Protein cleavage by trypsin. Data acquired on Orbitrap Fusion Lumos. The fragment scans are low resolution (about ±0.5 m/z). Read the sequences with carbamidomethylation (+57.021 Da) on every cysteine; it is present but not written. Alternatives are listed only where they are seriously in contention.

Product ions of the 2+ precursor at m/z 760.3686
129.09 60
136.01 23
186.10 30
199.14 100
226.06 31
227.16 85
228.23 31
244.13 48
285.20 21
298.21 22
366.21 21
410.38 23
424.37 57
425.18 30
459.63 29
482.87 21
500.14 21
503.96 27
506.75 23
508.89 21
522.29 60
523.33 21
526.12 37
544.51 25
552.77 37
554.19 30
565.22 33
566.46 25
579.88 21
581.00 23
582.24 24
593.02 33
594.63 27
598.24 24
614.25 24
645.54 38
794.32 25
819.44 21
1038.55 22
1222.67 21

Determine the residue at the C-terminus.
That is lysine (K).

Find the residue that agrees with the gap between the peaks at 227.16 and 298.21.
Measured gap 71.05 versus residue mass 71.04: a match to alanine (A).

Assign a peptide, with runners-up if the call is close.
1. ILANANENSAPT(+79.97)PK (prob. 0.99)

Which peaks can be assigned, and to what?
244.13 = y(2), 425.18 = y(3), 522.29 = y(4), 794.32 = y(7), 1222.67 = y(11), 227.16 = b(2), 298.21 = b(3), 129.09 = y(1)-H2O, 226.06 = y(2)-H2O, 424.37 = y(4)-H3PO4, 582.24 = y(6)-H3PO4, 598.24 = y(12)-H3PO4^2, 199.14 = a(2), 523.33 = y(4) isotope

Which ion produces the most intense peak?
At m/z 199.14: a(2), corresponding to the first 2 residues (IL), charge 1+, minus CO.

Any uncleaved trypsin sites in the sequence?
No, none.

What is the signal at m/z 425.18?
The peak at m/z 425.18 comes from y(3), that is, the last 3 residues (TPK), charge 1+.